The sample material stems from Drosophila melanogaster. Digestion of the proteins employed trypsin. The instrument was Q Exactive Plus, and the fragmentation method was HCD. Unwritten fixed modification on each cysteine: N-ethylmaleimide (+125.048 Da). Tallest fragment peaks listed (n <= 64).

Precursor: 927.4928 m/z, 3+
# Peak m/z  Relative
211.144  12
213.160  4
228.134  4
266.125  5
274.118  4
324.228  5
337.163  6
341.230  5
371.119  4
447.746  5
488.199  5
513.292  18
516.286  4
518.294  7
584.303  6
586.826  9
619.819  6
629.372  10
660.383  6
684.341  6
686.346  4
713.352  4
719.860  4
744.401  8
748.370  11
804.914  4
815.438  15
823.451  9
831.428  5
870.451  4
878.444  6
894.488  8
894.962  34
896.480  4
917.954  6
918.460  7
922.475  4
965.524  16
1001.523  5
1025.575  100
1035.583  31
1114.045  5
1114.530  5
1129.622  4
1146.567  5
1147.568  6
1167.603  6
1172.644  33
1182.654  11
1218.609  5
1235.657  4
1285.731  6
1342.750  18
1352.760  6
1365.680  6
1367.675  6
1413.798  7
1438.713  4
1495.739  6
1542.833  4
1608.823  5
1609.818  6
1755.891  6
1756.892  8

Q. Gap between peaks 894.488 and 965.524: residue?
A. The step is 71.036; alanine (A) has residue mass 71.037 and matches it.

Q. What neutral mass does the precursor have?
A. 2779.457 Da, from (m/z − 1.00728) × 3.

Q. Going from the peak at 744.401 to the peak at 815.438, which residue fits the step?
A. The match is alanine (A): gap 71.037, residue mass 71.037.

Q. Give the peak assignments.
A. 516.286: y4+, 629.372: y5+ +L, 744.401: y6+ +D, 815.438: y7+ +A, 1025.575: y9+ +PI, 513.292: y9++, 1172.644: y10+ +F, 586.826: y10++, 1285.731: y11+ +L, 1342.750: y12+ +G, 1413.798: y13+ +A, 1542.833: y14+ +E, 266.125: b3+ +GHA, 337.163: b4+ +A, 660.383: b7+ +PIL, 823.451: b8+ +Y, 894.488: b9+ +A, 447.746: b9++, 965.524: b10+ +A, 1167.603: b11+ +W[Oxidation], 584.303: b11++, 619.819: b12++ +A, 1367.675: b13+ +E, 684.341: b13++, 1438.713: b14+ +A, 719.860: b14++, 1495.739: b15+ +G, 748.370: b15++, 1608.823: b16+ +L, 804.914: b16++, 1755.891: b17+ +F, 878.444: b17++, 211.144: PI internal, 228.134: LN internal, 274.118: AW[Oxidation] internal, 324.228: PIL internal, 1609.818: b16+ isotope, 1756.892: b17+ isotope

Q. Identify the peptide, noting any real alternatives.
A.
* GHAAPILYAAW[Oxidation]AEAGLFPIADLNNLR: strong, 90%

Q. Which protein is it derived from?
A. transketolase (Tkt, Q9VHN7), residues 75 to 100.

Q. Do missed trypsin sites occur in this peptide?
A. Count: 0.